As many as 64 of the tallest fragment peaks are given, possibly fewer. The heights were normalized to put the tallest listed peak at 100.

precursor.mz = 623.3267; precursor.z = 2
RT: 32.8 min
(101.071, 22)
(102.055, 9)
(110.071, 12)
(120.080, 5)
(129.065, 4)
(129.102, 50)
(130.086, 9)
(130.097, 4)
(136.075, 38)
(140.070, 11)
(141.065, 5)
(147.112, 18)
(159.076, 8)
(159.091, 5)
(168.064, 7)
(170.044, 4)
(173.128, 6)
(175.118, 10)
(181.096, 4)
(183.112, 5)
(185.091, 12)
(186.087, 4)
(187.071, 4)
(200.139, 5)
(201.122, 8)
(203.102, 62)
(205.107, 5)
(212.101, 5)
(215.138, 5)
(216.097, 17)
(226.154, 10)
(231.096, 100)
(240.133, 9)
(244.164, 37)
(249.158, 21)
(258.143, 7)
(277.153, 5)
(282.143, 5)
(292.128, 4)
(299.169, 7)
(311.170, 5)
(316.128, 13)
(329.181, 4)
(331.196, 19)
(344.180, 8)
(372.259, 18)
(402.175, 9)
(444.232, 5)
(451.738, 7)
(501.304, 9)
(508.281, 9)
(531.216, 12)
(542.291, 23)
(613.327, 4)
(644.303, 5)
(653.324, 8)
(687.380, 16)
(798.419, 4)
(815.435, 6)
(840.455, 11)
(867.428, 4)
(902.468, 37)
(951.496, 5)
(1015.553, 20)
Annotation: 147.11 is y1 | 244.16 is y2 | 372.26 is y3 | 501.30 is y4 | 687.38 is y5 | 815.44 is y6 | 902.47 is y7 | 451.74 is y7++ | 1015.55 is y8 | 508.28 is y8++ | 231.10 is b2 | 344.18 is b3 | 129.10 is y1-H2O | 130.09 is y1-NH3 | 226.15 is y2-H2O | 203.10 is a2 | 173.13 is IS-CO internal | 183.11 is IS-H2O internal | 201.12 is IS internal | 216.10 is SQ internal | 240.13 is EK-H2O internal | 258.14 is EK internal | 311.17 is ISQ-H2O internal | 316.13 is WE internal | 329.18 is ISQ internal | 402.18 is SQW internal | 531.22 is SQWE internal | 101.07 is imm Q | 102.06 is imm E | 159.09 is imm W
Hits:
1. TEISQWEKPK, secure, 99%
Modified residues: none
Monoisotopic mass: 1244.6401 Da
Precursor mass error: -1.0 ppm
Matched intensity: 66%
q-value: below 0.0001
Protein match: WW domain-containing adapter protein with coiled-coil homolog (wcy, Q9VX88)
Residues: 261-270
Observed mass: 1244.639 Da
Residues the ladder does not order: T1-E2

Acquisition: This one is from Drosophila melanogaster. The proteins underwent trypsin digestion. Instrument: Q Exactive, HCD.